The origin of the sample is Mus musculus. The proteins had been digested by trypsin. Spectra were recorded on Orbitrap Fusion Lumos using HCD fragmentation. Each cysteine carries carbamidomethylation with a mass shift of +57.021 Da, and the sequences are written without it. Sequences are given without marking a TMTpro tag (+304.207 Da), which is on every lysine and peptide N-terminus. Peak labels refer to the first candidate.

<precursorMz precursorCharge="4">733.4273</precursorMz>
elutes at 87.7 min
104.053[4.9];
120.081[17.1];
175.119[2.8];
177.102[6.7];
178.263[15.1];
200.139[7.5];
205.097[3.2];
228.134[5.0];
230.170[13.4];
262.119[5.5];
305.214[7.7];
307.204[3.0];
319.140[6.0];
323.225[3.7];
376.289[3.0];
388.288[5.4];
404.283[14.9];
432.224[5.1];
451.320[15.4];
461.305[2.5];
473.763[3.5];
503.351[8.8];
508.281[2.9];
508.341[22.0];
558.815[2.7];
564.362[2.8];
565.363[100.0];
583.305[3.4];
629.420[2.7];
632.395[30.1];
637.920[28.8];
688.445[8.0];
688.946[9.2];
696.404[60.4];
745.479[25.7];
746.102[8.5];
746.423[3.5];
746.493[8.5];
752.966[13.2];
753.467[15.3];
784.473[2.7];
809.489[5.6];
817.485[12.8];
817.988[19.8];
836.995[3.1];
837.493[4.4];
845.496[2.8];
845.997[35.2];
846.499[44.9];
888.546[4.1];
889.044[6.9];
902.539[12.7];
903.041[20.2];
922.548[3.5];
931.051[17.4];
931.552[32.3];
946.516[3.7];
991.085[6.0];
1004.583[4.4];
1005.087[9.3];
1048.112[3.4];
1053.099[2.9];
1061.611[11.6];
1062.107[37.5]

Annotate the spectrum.
451.320 is y1 +K, 508.341 is y2 +G, 565.363 is y3 +G, 696.404 is y4 +M, 809.489 is y5 +I, 404.283 is b1 +V, 503.351 is b2 +V, 632.395 is b3 +E, 745.479 is b4 +L, 637.920 is b6 2+ +PK, 688.445 is b7 2+ +T, 752.966 is b8 2+ +E, 817.485 is b9 2+ +E, 845.997 is b10 2+ +G, 902.539 is b11 2+ +L, 931.051 is b12 2+ +G, 1004.583 is b13 2+ +F, 1061.611 is b14 2+ +N, 836.995 is b10-H2O 2+, 1053.099 is b14-NH3 2+, 376.289 is a1, 177.102 is internal GF-CO, 200.139 is internal NI-CO, 205.097 is internal GF, 228.134 is internal NI, 262.119 is internal FN, 319.140 is internal GFN, 432.224 is internal LGFN, 946.516 is internal PKTEEG, 104.053 is immonium M, 120.081 is immonium F, 305.214 is tag ion, 688.946 is b7 2+ iso1, 753.467 is b8 2+ iso1, 817.988 is b9 2+ iso1, 837.493 is b10-H2O 2+ iso1, 846.499 is b10 2+ iso1, 903.041 is b11 2+ iso1, 931.552 is b12 2+ iso1, 1005.087 is b13 2+ iso1

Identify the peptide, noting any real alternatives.
VVELPKTEEGLGFNIMGGK, probability 0.99

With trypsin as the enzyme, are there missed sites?
1, located after K6.

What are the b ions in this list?
b1, b2, b3, b4, b6, b7, b8, b9, b10, b11, b12, b13 and b14.

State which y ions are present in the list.
y1, y2, y3, y4 and y5.

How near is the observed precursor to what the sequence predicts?
Against the calculated m/z of 733.4265, the error is +1.1 ppm.